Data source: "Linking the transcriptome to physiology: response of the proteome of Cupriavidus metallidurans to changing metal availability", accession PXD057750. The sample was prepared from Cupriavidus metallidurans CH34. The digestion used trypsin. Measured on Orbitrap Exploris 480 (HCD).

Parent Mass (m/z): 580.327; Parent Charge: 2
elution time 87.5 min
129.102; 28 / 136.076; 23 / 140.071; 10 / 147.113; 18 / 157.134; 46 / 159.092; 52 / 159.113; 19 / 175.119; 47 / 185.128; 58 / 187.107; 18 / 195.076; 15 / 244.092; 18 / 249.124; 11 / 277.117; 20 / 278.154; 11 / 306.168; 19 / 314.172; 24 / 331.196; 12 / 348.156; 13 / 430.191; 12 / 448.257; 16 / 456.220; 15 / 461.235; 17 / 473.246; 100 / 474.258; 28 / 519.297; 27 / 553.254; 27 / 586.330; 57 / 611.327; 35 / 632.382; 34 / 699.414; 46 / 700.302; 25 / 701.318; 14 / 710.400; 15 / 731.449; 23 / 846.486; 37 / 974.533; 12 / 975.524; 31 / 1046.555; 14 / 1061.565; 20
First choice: LAEFILPGGSR 99%
Modifications: none
Theoretical neutral mass: 1158.6397 Da
Explained intensity: 50%
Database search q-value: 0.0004
Protein match: Cobalamin adenosyltransferase (cobO, Q1LJ80)
Location: 107-117
Stretches of unproven order: P7-S10
Assigned peaks:
a2	157.134
y1	175.119
b2	185.128
internal EF-CO	249.124
internal EF	277.117
b3	314.172
internal AEF	348.156
y5-NH3	456.220
b4	461.235
y5	473.246
y6	586.330
y7	699.414
y8	846.486
y9	975.524
y10	1046.555